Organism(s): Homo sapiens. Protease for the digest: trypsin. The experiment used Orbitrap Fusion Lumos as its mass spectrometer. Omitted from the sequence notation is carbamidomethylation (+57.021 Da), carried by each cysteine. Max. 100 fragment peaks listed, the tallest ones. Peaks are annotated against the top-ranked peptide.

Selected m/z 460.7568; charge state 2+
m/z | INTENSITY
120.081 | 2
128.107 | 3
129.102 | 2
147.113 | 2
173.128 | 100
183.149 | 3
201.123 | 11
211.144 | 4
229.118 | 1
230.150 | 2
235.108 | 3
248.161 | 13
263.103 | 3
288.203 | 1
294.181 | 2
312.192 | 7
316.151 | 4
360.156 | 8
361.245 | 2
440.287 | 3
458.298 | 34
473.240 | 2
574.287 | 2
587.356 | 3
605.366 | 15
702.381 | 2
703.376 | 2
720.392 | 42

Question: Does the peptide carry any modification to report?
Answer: No, there is none to report.

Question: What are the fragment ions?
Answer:
a2 173.128
y6 720.392
y4 458.298
y5 605.366
y2 248.161
b2 201.123
internal DFP 360.156
internal PLT 312.192
b3 316.151
internal PL 211.144
internal DF 263.103
internal PL-CO 183.149
internal DF-CO 235.108
y4-H2O 440.287
y5-H2O 587.356
y2-H2O 230.150
y6-H2O 702.381
y1 147.113
y5-H2O++ 294.181
internal IDFP 473.240
y3 361.245
y1-H2O 129.102
Imm-F 120.081
internal ID 229.118

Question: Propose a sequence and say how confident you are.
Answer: SIDFPLTK - 99%

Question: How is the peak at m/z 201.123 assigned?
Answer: The peak at m/z 201.123 comes from b2, that is, the first 2 residues (SI), charge 1+.

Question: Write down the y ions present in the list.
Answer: y1, y2, y3, y4, y5 and y6.